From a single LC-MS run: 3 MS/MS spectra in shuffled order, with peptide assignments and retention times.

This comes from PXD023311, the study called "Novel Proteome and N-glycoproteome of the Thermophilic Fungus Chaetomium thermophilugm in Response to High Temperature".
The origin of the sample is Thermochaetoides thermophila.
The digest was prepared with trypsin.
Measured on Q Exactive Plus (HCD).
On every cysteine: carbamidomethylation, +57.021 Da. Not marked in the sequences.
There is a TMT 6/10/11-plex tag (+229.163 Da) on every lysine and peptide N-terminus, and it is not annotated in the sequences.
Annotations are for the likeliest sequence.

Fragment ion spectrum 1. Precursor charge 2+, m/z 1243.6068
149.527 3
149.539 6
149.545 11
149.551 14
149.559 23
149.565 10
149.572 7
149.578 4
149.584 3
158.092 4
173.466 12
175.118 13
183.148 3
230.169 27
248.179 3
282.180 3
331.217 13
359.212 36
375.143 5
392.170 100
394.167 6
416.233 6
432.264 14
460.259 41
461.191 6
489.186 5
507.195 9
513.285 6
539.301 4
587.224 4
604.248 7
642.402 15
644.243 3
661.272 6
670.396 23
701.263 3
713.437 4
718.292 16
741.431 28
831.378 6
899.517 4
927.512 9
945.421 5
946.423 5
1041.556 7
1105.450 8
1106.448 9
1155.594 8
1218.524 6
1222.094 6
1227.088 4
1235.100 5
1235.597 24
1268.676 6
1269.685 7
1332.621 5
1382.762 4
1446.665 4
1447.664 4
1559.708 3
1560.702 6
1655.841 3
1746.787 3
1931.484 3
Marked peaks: y1 +R at 175.118; y3 +GC at 392.170; y4 +N[Deamidated] at 507.195; y5 +P at 604.248; y6 +G at 661.272; y7 +G at 718.292; y8 +I at 831.378; y9 +N at 945.421; y10 +C at 1105.450; y11 +L at 1218.524; y14 +NNL at 1559.708; b1 +E at 359.212; b2 +T at 460.259; b4 +PI at 670.396; b5 +A at 741.431; b6 +W at 927.512; b7 +N at 1041.556; b8 +N at 1155.594; b9 +L at 1268.676; b12 +LCN at 1655.841; y1-NH3 at 158.092; y3-NH3 at 375.143; y4-H2O at 489.186; y5-NH3 at 587.224; y6-NH3 at 644.243; y7-NH3 at 701.263; b3-H2O at 539.301; a1 at 331.217; a2 at 432.264; a4 at 642.402; a5 at 713.437; a6 at 899.517; p-NH3^2 at 1235.100; PIA internal at 282.180; intact tag at 230.169; y9 iso1 at 946.423; y10 iso1 at 1106.448; b9 iso1 at 1269.685
Likeliest peptide: ETPIAWNNLLCNIGGPN[Deamidated]GCR
Est. probability: 99%
Also possible: none found
Recorded at 32.7 min

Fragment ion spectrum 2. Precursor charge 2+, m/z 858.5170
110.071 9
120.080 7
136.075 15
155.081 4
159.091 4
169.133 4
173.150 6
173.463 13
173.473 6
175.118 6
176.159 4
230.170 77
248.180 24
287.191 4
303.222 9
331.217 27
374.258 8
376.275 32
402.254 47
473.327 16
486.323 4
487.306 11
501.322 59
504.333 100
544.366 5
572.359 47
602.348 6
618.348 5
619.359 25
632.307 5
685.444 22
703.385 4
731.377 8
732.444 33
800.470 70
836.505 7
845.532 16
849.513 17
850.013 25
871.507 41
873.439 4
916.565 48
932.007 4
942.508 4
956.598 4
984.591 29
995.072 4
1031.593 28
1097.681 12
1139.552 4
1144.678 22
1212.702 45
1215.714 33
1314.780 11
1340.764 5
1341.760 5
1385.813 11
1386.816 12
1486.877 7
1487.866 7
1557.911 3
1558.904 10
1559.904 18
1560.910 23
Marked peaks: y1 +K at 376.275; y2 +Q at 504.333; y3 +N[Deamidated] at 619.359; y4 +L at 732.444; y5 +I at 845.532; y6 +A at 916.565; y7 +D at 1031.593; y8 +L at 1144.678; y9 +A at 1215.714; y10 +V at 1314.780; y11 +A at 1385.813; b1 +T at 331.217; b2 +A at 402.254; b3 +V at 501.322; b4 +A at 572.359; b5 +L at 685.444; b6 +D at 800.470; b7 +A at 871.507; b8 +I at 984.591; b9 +L at 1097.681; b10 +N[Deamidated] at 1212.702; b11 +Q at 1340.764; y2-H2O at 486.323; y2-NH3 at 487.306; a1 at 303.222; a2 at 374.258; a3 at 473.327; a4 at 544.366; a8 at 956.598; p-H2O^2 at 849.513; p-NH3^2 at 850.013; intact tag at 230.170; b11 iso1 at 1341.760; y11 iso1 at 1386.816
Likeliest peptide: TAVALDAILN[Deamidated]QK
Est. probability: 99%
Also possible: none found
Recorded at 30.9 min

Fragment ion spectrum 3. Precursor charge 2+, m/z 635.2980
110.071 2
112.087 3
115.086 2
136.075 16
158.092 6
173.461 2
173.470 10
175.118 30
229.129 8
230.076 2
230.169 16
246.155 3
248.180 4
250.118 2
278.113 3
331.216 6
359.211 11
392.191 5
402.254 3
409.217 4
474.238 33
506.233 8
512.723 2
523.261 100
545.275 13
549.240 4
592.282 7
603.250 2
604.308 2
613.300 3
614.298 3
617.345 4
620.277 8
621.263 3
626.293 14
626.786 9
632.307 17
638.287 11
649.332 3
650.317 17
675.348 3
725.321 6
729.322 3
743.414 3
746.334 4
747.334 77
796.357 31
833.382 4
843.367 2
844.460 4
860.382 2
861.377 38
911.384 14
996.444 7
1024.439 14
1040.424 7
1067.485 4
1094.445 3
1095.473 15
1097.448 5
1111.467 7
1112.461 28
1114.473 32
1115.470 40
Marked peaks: y1 +R at 175.118; y2 +A at 246.155; y3 +Y at 409.217; y4 +N at 523.261; y5 +N[Deamidated] at 638.287; y6 +S at 725.321; y7 +A at 796.357; y8 +D at 911.384; b1 +E at 359.211; b2 +D at 474.238; b3 +A at 545.275; b4 +S at 632.307; b5 +N[Deamidated] at 747.334; b6 +N at 861.377; b7 +Y at 1024.439; b8 +A at 1095.473; y1-NH3 at 158.092; y2-NH3 at 229.129; y3-NH3 at 392.191; y4-NH3 at 506.233; y5-NH3 at 621.263; b4-H2O at 614.298; b5-H2O at 729.322; b6-H2O at 843.367; a1 at 331.216; a4 at 604.308; a6 at 833.382; a7 at 996.444; a8 at 1067.485; p-H2O^2 at 626.293; p-NH3^2 at 626.786; N[Deamidated]N internal at 230.076; NY-CO internal at 250.118; NY internal at 278.113; immonium R-NH3 at 112.087; immonium Y at 136.075; intact tag at 230.169
Likeliest peptide: EDASN[Deamidated]NYAR
Est. probability: 99%
Also possible: none found
Recorded at 7.9 min